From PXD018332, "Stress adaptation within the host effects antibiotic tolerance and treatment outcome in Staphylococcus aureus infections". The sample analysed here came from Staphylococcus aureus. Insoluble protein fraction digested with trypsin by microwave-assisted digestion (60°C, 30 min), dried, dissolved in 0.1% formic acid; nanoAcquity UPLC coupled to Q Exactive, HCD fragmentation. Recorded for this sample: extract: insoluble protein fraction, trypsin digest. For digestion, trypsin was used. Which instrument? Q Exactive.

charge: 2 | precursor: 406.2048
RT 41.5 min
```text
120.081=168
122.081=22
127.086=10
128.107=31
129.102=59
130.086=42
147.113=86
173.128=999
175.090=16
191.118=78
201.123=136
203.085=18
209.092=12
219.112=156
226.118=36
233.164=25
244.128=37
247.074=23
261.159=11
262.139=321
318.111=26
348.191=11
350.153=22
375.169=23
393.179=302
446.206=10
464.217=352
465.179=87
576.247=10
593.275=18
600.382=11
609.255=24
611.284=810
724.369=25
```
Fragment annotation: imm F (120.08), y(1)-18 (129.10), y(1)-17 (130.09), y(1) (147.11), a(2) (173.13), internal AM-28 (175.09), internal FA-28 (191.12), b(2) (201.12), internal AM (203.09), internal FA (219.11), internal LF-28 (233.16), y(2)-18 (244.13), internal MD (247.07), internal LF (261.16), y(2) (262.14), internal AMD (318.11), b(3) (348.19), internal FAM (350.15), y(3)-18 (375.17), y(3) (393.18), y(4)-18 (446.21), y(4) (464.22), internal FAMD (465.18), y(5)-18 (593.28), y(5) (611.28), y(6) (724.37)
Top hit: SLFAMDK
Est. probability: 99%
Formula: C36H58N8O11S | Mass error: +0.6 ppm | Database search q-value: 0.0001 | Measured neutral mass: 810.395 Da | Order taken from the database: none